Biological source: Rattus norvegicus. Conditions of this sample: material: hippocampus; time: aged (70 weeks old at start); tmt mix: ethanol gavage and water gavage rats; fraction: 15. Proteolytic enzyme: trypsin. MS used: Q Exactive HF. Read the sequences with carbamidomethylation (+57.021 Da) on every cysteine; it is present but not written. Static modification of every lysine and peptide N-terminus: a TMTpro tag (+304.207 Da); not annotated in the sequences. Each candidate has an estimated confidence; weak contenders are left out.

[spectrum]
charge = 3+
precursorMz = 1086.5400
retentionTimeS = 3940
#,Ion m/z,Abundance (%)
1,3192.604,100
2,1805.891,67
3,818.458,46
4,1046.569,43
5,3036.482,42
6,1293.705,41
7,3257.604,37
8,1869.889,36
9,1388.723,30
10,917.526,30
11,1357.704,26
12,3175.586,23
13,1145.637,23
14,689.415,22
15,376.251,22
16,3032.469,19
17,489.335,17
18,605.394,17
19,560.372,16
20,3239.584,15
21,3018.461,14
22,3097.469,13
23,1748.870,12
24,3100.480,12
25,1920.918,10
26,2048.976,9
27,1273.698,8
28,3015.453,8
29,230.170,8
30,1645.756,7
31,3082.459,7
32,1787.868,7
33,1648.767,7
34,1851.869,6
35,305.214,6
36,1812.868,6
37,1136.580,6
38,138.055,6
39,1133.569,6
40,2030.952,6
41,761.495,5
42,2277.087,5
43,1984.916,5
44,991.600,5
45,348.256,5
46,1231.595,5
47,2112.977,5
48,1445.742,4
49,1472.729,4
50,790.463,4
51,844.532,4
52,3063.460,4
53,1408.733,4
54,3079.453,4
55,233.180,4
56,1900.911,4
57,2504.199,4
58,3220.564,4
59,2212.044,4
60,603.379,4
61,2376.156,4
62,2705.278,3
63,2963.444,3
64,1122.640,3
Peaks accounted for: {"305.214": "tag ion", "348.256": "a1", "376.251": "b1", "489.335": "b2", "560.372": "b3", "605.394": "y3", "689.415": "b4", "761.495": "y4", "790.463": "a5", "818.458": "b5", "844.532": "y5-CH4SO", "917.526": "b6", "991.600": "y6-CH4SO", "1046.569": "b7", "1122.640": "y7-CH4SO", "1145.637": "b8", "1273.698": "b9", "1293.705": "y9-CH4SO", "1357.704": "y9", "1388.723": "b10", "1408.733": "y10-CH4SO", "1445.742": "b11", "1472.729": "y10", "1748.870": "y13-CH4SO", "1805.891": "y14-CH4SO", "1812.868": "y13", "1851.869": "y14-H2O", "1869.889": "y14", "1900.911": "b15", "1920.918": "y15-CH4SO", "1984.916": "y15", "2048.976": "y16-CH4SO", "2112.977": "y16", "2212.044": "y17", "2277.087": "y18-CH4SO", "2376.156": "y19-CH4SO", "2705.278": "y22-CH4SO", "3257.604": "precursor"}
Peptide call: ALAEEVEVQDGPNEDGNMFM(ox)RPGK (confidence 0.55) or ALAEEVEVQDGPNEDGNM(ox)FMRPGK (confidence 0.45)
From protein: Cytochrome c-1 (Cyc1, D3ZFQ8) | Protein's organism: Rattus norvegicus | Precursor neutral mass: 3256.598 Da